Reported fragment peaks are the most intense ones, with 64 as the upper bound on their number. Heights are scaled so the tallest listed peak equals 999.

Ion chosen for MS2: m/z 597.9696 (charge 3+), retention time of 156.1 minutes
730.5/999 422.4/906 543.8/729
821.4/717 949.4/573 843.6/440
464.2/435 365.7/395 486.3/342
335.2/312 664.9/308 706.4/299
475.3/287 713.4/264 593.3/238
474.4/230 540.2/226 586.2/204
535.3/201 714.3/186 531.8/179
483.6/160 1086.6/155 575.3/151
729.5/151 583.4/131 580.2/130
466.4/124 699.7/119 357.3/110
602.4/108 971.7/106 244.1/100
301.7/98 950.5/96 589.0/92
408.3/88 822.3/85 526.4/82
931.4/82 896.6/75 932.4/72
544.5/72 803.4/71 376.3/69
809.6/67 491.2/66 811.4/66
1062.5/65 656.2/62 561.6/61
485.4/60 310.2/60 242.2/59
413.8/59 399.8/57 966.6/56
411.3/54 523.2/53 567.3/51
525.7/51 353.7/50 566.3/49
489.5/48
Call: [TMT6plex]-LMQQLQDLEEC[Carbamidomethyl]R
Est. probability: 99%
Mods: a TMT 6/10/11-plex tag on the N-terminus and carbamidomethylation on C11
Elemental formula: C71[13C]4H127N20[15N]O25S2
Backbone bonds with an ion: 10 of 11
Protein: Protein LZIC (LZIC, Q8WZA0)
Residues: 23-34
Peak identities: 335.2 [y2 +C[Carbamidomethyl]R], 464.2 [y3 +E], 593.3 [y4 +E], 706.4 [y5 +L], 353.7 [y5^2], 821.4 [y6 +D], 411.3 [y6^2], 949.4 [y7 +Q], 475.3 [y7^2], 1062.5 [y8 +L], 531.8 [y8^2], 474.4 [b2 +[TMT6plex]-LM], 602.4 [b3 +Q], 301.7 [b3^2], 730.5 [b4 +Q], 365.7 [b4^2], 843.6 [b5 +L], 422.4 [b5^2], 971.7 [b6 +Q], 486.3 [b6^2], 1086.6 [b7 +D], 543.8 [b7^2], 664.9 [b9^2 +LE], 729.5 [b10^2 +E], 809.6 [b11^2 +C[Carbamidomethyl]], 575.3 [y4-18], 803.4 [y6-18], 931.4 [y7-18], 466.4 [y7-18^2], 713.4 [b4-17], 822.3 [y6 13C], 950.5 [y7 13C]

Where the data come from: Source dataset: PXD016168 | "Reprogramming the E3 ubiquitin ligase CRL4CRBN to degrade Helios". Sample organism: Homo sapiens. Conditions of this sample: run type: fraction series; strain: Jurkat; material: cells; health: T-cell acute lymphoblastic leukemia cell line; time: 4 hours; tmt channels: vehicle (DMSO) x3, ALV1 1 µM, ALV2 1 µM; fraction: 14. Enzymatic digestion was performed using trypsin. Note that the data were acquired on Orbitrap Fusion Lumos with CID fragmentation. Low-resolution MS/MS; allow 0.5 m/z on fragment masses.